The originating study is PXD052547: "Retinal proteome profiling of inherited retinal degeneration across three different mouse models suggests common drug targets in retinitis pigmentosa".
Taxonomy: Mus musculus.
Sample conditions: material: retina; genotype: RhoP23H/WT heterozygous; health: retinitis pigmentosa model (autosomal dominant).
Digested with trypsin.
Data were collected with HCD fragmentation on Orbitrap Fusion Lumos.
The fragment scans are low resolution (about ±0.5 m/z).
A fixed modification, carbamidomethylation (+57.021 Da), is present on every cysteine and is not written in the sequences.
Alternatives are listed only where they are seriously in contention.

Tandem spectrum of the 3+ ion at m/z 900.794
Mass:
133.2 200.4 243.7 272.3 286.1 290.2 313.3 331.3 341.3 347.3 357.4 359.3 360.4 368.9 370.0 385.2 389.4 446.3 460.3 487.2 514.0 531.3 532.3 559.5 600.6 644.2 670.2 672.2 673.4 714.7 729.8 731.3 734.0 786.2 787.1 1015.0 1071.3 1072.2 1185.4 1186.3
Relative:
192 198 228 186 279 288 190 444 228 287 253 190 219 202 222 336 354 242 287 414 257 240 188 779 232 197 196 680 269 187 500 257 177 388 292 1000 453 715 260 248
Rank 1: LGCEVLGVSVDSQFTHLAWINTPR at M+1 (confidence 0.85)
Modified residues: only the fixed ones
Chemical formula: C120H187N33O36S
Backbone bonds with an ion: 8 of 23
Protein match: Peroxiredoxin-2 (Prdx2, Q61171)
Species: Mus musculus
Measured neutral mass: 2699.360 Da (M+1 peak)
Identified fragments: 272.3 is y2, 313.3 is b3-H2O, 331.3 is b3, 460.3 is b4, 487.2 is y4, 531.3 is a5, 559.5 is b5, 600.6 is y5, 714.7 is y19^3, 786.2 is y13^2, 1015.0 is y18^2, 1071.3 is y19^2, 1185.4 is y21^2